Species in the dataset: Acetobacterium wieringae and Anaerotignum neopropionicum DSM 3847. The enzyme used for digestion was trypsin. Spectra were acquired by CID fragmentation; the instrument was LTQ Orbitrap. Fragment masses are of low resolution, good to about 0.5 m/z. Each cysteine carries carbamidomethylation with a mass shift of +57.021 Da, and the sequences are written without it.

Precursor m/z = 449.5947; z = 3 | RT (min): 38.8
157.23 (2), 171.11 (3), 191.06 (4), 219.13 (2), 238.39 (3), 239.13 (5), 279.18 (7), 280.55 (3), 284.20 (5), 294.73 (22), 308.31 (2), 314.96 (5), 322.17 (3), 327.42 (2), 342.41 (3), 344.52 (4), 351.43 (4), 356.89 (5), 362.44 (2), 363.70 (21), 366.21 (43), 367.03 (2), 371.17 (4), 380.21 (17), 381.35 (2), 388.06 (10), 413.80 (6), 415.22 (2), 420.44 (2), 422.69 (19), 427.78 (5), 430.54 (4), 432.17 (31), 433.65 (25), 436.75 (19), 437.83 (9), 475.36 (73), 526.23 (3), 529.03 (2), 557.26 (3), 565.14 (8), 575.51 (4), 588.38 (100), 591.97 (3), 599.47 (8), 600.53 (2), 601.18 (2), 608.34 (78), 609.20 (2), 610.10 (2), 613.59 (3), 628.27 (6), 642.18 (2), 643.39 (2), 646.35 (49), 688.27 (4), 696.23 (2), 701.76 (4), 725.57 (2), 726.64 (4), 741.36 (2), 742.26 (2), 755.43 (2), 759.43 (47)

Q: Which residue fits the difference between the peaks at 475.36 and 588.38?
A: gap=113.02; residue=leucine or isoleucine (L/I); residue mass=113.08

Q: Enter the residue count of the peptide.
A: 12 residues in total.

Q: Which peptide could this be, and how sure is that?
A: MSKVEAILSQLK
Est. probability: 0.99

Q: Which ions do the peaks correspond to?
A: y4 = 475.36, y5 = 588.38, y5++ = 294.73, y6++ = 351.43, y11++ = 608.34, b2 = 219.13, b6 = 646.35, b7 = 759.43, b7++ = 380.21, b8++ = 436.75, y11-H2O++ = 599.47, b5-H2O = 557.26, a2 = 191.06

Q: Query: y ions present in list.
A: y4, y5, y6 and y11.

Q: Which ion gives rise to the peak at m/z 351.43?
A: The peak at m/z 351.43 is y6++: the last 6 residues (ILSQLK), charge 2+.

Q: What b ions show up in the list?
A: b2, b6, b7 and b8.